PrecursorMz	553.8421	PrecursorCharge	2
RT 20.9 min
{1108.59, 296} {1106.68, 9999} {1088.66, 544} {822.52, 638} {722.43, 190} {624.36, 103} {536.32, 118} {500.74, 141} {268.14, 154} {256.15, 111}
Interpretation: QRPGAIVIPR [60%]; or anything else [40%]
Peak labels:
ion	m/z
y8	822.52
b7	722.43
b2-NH3	268.14
precursor	1106.68

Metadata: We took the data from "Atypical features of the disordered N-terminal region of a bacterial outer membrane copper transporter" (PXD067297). The sample originates from Caulobacter vibrioides NA1000. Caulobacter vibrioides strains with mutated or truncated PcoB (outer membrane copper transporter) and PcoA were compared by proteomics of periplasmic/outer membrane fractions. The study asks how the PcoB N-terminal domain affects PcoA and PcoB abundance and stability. Protein cleavage by trypsin. Instrument: timsTOF Pro.